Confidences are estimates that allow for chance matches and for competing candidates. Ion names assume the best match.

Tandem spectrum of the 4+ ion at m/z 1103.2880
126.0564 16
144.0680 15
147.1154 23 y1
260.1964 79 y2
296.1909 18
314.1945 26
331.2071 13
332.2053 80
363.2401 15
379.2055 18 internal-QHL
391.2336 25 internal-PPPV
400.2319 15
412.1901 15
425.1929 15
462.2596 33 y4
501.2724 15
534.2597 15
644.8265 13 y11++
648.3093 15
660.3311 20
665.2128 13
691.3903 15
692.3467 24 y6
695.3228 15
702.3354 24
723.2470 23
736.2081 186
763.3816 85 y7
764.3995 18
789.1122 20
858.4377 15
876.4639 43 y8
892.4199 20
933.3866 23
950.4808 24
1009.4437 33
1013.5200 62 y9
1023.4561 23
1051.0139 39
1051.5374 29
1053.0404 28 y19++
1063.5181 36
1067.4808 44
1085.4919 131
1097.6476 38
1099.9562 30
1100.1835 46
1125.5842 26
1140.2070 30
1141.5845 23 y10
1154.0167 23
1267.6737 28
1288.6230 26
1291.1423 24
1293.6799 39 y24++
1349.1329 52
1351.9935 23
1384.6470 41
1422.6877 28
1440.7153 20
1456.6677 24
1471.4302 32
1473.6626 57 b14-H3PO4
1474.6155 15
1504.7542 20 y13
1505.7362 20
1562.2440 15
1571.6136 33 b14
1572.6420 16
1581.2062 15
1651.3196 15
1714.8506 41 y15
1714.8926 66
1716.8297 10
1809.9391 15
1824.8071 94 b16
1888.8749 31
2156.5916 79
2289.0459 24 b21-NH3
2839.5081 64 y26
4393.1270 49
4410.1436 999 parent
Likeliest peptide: NASTGETM[Oxidation]ETPLRS[Phospho]PRPVPSTPPPVPISEFQHLATESDLK
Estimated probability: 0.40
Lower-ranked matches: NASTGETM[Oxidation]ET[Phospho]PLRSPRPVPSTPPPVPISEFQHLATESDLK [0.20]; NAS[Phospho]TGETM[Oxidation]ETPLRSPRPVPSTPPPVPISEFQHLATESDLK [0.15]; NAST[Phospho]GETM[Oxidation]ETPLRSPRPVPSTPPPVPISEFQHLATESDLK [0.05]
Precursor neutral mass: 4409.123 Da

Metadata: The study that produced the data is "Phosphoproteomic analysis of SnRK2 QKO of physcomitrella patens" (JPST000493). The study looks for phosphoproteins that act downstream of SnRK2 protein kinases in abscisic acid (ABA) signalling in the moss Physcomitrella patens. Phosphoproteomes of a SnRK2 quadruple knockout mutant were measured by label-free LC-MS/MS, presumably alongside wild type. Cleavage enzyme: trypsin. The measurements were made on TripleTOF 5600.